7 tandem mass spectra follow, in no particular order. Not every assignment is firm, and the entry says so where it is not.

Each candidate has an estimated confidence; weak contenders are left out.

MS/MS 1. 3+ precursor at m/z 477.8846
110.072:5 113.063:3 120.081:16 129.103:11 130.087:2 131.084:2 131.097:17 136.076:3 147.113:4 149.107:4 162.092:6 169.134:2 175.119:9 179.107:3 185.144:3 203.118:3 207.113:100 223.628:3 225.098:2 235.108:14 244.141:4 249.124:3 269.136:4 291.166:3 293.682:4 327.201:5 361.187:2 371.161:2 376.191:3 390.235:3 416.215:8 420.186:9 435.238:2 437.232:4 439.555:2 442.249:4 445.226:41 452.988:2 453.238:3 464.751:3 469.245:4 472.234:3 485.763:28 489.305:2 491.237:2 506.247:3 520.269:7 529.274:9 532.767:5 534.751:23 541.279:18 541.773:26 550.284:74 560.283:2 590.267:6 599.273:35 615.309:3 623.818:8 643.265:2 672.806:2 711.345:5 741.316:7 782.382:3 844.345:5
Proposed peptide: SFESTERPRS[Phospho]R [high]
Calculated monoisotopic mass: 1430.6304 Da
Assignments: 175.119 y1; 376.191 y5^2; 491.237 y7^2; 534.751 y8^2; 599.273 y9^2; 672.806 y10^2; 235.108 b2; 244.141 y2-98; 327.201 y5-98^2; 442.249 y7-98^2; 485.763 y8-98^2; 550.284 y9-98^2; 590.267 y9-18^2; 623.818 y10-98^2; 207.113 a2; 445.226 precursor-98^3; 120.081 imm(F)

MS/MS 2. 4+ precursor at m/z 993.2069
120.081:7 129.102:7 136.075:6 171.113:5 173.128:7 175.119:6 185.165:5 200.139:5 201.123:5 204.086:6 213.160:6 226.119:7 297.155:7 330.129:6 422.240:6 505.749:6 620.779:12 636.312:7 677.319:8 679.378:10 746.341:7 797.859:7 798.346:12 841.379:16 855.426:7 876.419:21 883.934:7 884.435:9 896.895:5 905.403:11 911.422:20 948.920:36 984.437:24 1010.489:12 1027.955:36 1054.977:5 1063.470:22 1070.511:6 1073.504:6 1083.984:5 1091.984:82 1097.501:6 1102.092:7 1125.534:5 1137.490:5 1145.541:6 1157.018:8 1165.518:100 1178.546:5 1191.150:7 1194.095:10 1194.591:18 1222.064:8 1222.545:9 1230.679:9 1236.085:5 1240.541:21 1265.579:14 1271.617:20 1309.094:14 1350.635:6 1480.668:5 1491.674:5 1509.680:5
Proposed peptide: KTSS[Phospho]VTNIVDDLSSIFGASASQSGGFQDVDGETEERR [very low]; else KTS[Phospho]SVTNIVDDLSSIFGASASQSGGFQDVDGETEERR [very low]; else KT[Phospho]SSVTNIVDDLSSIFGASASQSGGFQDVDGETEERR [very low]; else KTSSVT[Phospho]NIVDDLSSIFGASASQSGGFQDVDGETEERR [very low]
Assignments, assuming the first: 175.119 y1; 876.419 y7; 1480.668 y12; 797.859 y14^2; 841.379 y15^2; 905.403 y16^2; 948.920 y17^2; 984.437 y18^2; 1027.955 y19^2; 1063.470 y20^2; 1091.984 y21^2; 1165.518 y22^2; 1222.064 y23^2; 1265.579 y24^2; 1309.094 y25^2; 798.346 b7; 911.422 b8; 1010.489 b9; 505.749 b9^2; 1240.541 b11; 620.779 b11^2; 677.319 b12^2; 896.895 y16-17^2; 1157.018 y22-17^2; 1222.545 b11-18; 1509.680 b14-18; 173.128 int VT-28; 185.165 int IV-28; 201.123 int VT; 213.160 int IV; 330.129 int VDD; 120.081 imm(F)

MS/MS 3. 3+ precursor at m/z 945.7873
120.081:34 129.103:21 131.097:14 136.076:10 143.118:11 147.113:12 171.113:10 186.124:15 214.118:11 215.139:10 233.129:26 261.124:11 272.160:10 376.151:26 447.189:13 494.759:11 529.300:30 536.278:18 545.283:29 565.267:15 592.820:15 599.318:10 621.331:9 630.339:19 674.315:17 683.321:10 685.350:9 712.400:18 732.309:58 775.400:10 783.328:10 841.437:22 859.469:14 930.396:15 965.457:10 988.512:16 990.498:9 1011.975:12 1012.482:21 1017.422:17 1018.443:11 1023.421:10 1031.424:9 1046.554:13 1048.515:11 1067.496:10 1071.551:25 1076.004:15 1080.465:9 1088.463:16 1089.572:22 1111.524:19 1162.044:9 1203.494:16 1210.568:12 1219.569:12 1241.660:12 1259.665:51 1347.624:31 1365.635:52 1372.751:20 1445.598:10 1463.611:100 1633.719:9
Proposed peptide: NVKQELFETIGIPYDASFSS[Phospho]PDAVK [medium]; else NVKQELFETIGIPYDASFS[Phospho]SPDAVK [very low]
Assignments, assuming the first: 147.113 y1; 529.300 y5; 783.328 y7; 930.396 y8; 1017.422 y9; 1088.463 y10; 1203.494 y11; 1463.611 y13; 732.309 y13^2; 1633.719 y15; 214.118 b2; 599.318 b5; 712.400 b6; 859.469 b7; 988.512 b8; 494.759 b8^2; 545.283 b9^2; 1259.665 b11; 630.339 b11^2; 1372.751 b12; 129.103 y1-18; 685.350 y7-98; 990.498 y10-98; 1365.635 y13-98; 1445.598 y13-18; 683.321 y13-98^2; 1071.551 b9-18; 536.278 b9-18^2; 592.820 b10-18^2; 1241.660 b11-18; 621.331 b11-18^2; 186.124 a2; 143.118 int IG-28; 171.113 int IG; 215.139 int TI; 233.129 int PY-28; 261.124 int PY; 272.160 int TIG; 376.151 int PYD; 447.189 int PYDA; 120.081 imm(F); 136.076 imm(Y)

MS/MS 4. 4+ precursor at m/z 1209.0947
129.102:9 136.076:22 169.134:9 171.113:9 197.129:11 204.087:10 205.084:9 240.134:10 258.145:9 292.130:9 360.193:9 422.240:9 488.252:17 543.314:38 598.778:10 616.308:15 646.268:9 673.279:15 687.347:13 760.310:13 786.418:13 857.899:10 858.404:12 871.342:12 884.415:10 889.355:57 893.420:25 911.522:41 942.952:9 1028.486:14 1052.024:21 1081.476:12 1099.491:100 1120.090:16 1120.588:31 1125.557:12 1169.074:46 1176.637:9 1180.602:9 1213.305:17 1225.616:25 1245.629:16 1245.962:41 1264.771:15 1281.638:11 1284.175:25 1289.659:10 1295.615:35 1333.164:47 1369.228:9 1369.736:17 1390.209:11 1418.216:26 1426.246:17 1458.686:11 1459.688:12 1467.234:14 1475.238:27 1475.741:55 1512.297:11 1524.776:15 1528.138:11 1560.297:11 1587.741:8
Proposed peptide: no peptide assigned

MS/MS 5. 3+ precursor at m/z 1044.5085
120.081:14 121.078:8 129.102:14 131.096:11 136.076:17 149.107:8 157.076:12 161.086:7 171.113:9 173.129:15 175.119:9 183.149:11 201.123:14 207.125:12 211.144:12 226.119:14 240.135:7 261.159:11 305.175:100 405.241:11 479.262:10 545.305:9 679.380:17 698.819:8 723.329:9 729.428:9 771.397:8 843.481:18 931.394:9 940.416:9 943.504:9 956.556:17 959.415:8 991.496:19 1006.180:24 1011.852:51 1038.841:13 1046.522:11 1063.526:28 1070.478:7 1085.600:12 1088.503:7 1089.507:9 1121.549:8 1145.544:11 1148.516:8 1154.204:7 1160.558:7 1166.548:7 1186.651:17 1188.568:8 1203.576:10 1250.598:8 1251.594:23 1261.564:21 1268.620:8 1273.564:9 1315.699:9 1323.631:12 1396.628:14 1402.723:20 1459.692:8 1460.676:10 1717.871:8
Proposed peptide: SLGS[Phospho]FKEETNKISDLSETELNALQELR [low]; else S[Phospho]LGSFKEETNKISDLSETELNALQELR [very low]; else SLGSFKEET[Phospho]NKISDLSETELNALQELR [very low]; else SLGSFKEETNKIS[Phospho]DLSETELNALQELR [very low]
Assignments, assuming the first: 175.119 y1; 545.305 y4; 729.428 y6; 843.481 y7; 956.556 y8; 1085.600 y9; 1186.651 y10; 1315.699 y11; 1402.723 y12; 1717.871 y15; 201.123 b2; 1088.503 b19^2; 240.135 b3-18; 1188.568 b22-98^2; 173.129 a2; 1011.852 precursor-98^3; 1038.841 precursor-17^3; 120.081 imm(F)

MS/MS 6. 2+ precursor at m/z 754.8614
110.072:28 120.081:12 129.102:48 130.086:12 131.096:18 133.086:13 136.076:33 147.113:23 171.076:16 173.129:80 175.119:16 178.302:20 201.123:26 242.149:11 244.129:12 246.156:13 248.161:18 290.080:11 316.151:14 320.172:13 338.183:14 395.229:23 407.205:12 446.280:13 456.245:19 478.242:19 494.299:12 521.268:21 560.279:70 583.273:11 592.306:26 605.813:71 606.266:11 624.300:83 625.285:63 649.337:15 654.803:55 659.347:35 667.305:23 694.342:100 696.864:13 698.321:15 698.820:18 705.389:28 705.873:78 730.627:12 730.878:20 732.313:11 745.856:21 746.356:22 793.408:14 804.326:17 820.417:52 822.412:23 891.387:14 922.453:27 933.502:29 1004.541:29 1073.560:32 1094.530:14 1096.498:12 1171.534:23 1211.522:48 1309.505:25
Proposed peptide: LSHS[Phospho]ALDLAGSTTR [high]
Calculated monoisotopic mass: 1507.7032 Da
Assignments: 175.119 y1; 521.268 y5; 592.306 y6; 705.389 y7; 820.417 y8; 933.502 y9; 1004.541 y10; 1171.534 y11; 654.803 y12^2; 698.321 y13^2; 201.123 b2; 338.183 b3; 804.326 b7; 1073.560 y11-98; 605.813 y12-98^2; 320.172 b3-18; 407.205 b4-98; 478.242 b5-98; 173.129 a2; 705.873 precursor-98^2; 745.856 precursor-18^2; 242.149 int LAG; 110.072 imm(H); 698.820 y13^2 13C; 746.356 precursor-18^2 13C

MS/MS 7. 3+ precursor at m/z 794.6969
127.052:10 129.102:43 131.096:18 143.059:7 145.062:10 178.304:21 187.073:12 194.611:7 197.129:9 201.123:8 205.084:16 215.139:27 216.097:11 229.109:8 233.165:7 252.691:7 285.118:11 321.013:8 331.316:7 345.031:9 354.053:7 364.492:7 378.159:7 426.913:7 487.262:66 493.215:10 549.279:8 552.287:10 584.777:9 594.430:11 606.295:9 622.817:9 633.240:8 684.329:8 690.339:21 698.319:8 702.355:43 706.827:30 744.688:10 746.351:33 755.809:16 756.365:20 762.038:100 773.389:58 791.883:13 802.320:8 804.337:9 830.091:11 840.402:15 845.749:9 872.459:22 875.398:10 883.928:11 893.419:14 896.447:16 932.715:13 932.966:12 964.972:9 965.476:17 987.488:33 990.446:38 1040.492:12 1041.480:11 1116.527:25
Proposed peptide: SQS[Phospho]AHIEASFKEDVASQPQSR [medium]; else S[Phospho]QSAHIEASFKEDVASQPQSR [very low]
Assignments, assuming the first: 487.262 y4; 702.355 y6; 773.389 y7; 872.459 y8; 987.488 y9; 1116.527 y10; 622.817 y11^2; 896.447 y16^2; 964.972 y17^2; 216.097 b2; 755.809 b13^2; 756.365 y7-17; 285.118 b3-98; 493.215 b5-98; 606.295 b6-98; 893.419 b9-98; 1040.492 b10-98; 706.827 b13-98^2; 791.883 b15-98^2; 762.038 precursor-98^3; 965.476 y17^2 13C; 1041.480 b10-98 13C

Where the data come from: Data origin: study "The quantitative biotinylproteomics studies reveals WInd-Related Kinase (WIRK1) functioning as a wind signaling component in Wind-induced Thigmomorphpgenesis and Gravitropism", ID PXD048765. The sample originates from Arabidopsis thaliana. The instrument in this experiment was Orbitrap Fusion Lumos.